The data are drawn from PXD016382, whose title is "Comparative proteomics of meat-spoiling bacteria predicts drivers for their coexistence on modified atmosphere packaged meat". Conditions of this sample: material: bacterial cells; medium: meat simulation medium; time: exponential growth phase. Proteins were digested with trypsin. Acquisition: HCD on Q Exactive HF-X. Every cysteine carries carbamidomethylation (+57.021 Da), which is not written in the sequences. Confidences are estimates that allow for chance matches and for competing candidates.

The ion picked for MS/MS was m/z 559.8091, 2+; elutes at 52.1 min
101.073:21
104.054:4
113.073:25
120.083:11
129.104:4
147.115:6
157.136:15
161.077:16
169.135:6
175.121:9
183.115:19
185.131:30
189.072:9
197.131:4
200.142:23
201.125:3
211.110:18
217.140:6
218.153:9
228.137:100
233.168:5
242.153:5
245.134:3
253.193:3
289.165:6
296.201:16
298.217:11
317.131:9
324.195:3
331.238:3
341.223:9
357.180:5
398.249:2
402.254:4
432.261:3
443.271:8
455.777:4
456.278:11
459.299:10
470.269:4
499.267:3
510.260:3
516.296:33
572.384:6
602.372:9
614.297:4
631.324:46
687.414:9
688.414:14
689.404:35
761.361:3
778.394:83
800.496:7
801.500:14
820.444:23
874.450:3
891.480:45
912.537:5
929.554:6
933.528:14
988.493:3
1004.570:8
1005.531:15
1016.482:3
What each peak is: 175.121 -> y1 | 289.165 -> y2 | 402.254 -> y3 | 516.296 -> y4 | 631.324 -> y5 | 778.394 -> y6 | 891.480 -> y7 | 1005.531 -> y8 | 228.137 -> b2 | 341.223 -> b3 | 499.267 -> y4-NH3 | 614.297 -> y5-NH3 | 761.361 -> y6-NH3 | 874.450 -> y7-NH3 | 988.493 -> y8-NH3 | 211.110 -> b2-NH3 | 324.195 -> b3-NH3 | 200.142 -> a2 | 120.083 -> immonium F
Peptide matches:
1) LNIFDNLNR (0.99)
Chemical formula: C49H79N15O15
Monoisotopic mass: 1117.5880 Da
Explained intensity: 49%
Source protein: P-type Ca(2+) transporter (RAK27_13130, A0AAW9K151)
Neutral mass: 1117.604 Da
Probably co-isolated: GMQLDLGAIAK [z=2] - 147.115 -> y1 | 189.072 -> b2 | 218.153 -> y2 | 317.131 -> b3 | 331.238 -> y3 | 459.299 -> y5 | 572.384 -> y6 | 687.414 -> y7 | 800.496 -> y8